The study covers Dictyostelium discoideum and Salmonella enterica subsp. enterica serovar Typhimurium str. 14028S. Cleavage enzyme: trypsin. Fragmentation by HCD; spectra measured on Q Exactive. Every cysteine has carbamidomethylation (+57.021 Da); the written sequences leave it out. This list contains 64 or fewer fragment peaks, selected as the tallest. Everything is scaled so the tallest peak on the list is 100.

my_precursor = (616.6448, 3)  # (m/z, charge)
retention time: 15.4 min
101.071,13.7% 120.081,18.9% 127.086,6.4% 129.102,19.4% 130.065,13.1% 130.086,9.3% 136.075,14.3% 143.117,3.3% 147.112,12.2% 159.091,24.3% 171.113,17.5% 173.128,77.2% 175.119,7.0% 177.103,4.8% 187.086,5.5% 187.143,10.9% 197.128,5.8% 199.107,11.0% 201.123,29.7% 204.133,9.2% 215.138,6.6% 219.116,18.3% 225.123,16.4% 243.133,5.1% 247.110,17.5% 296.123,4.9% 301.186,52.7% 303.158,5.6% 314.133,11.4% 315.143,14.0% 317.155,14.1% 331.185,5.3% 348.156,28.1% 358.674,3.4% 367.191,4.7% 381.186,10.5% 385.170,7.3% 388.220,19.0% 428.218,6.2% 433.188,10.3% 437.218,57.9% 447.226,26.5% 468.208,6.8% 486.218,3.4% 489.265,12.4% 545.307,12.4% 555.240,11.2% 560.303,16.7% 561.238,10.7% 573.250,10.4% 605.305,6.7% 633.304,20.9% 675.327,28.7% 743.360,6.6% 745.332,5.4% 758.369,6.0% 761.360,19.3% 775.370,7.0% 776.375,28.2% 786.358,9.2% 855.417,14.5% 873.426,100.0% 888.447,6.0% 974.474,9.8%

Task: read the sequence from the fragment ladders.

The precursor has m/z 616.6448 and charge 3+, which gives a neutral mass of 1846.913 Da.

y ladder from the C-terminus, baseline water + proton = 19.018:
y1 147.112: +128.094 = K
y2 204.133: +57.021 = G
y3 301.186: +97.053 = P
y4 388.220: +87.034 = S
y5 489.265: +101.045 = T
y6 560.303: +71.038 = A
y7 675.327: +115.024 = D
y8 776.375: +101.048 = T
y9 873.426: +97.051 = P
y10 974.474: +101.048 = T
Step from the last y ion to MH+: 873.45 = a gap of unknown composition

The b-ion series, read from the N-terminus, with a start of 1.007 (one proton):
b2 201.123: +200.116 = a gap, perhaps L/I + S, or T + V
b3 348.156: +147.033 = M(+15.99)
b4 447.226: +99.070 = V
b5 633.304: +186.078 = W
b6 761.360: +128.056 = Q

From b 761.360, y 974.474 and the neutral mass: 113.09 = L/I

Combined: (200.116 Da)M[Oxidation]VWQLTPTDATSPGK. These steps give only the mass of each gap. L = Leu or Ile.

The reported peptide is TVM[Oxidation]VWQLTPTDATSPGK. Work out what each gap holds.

- TV: calculated 200.116, observed 200.116
Calculated mass 1846.914 Da; observed 1846.913 Da.

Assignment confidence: 99%
Marked peaks: 873.426: y9 | 173.128: a2 | 437.218: y9^2+ | 301.186: y3 | 201.123: b2 | 675.327: y7 | 776.375: y8 | 348.156: b3 | 447.226: b4 | 159.091: Imm-W | 633.304: b5 | 129.102: y1-H2O | 761.360: b6 | 388.220: y4 | 219.116: VM[Oxidation]-CO internal | 171.113: TP-CO internal | 247.110: VM[Oxidation] internal | 560.303: y6 | 855.417: y9-H2O | 315.143: WQ internal | 101.071: Imm-Q | 489.265: y5 | 147.112: y1 | 314.133: PTD internal | 199.107: TP internal | 187.143: LT-CO internal | 573.250: PTDATS internal | 433.188: M[Oxidation]VW internal | 974.474: y10 | 130.086: y1-NH3 | 204.133: y2 | 385.170: PTDA internal | 605.305: a5 | 215.138: LT internal | 758.369: y8-H2O | 197.128: LT-H2O internal | 296.123: PTD-H2O internal | 486.218: PTDAT internal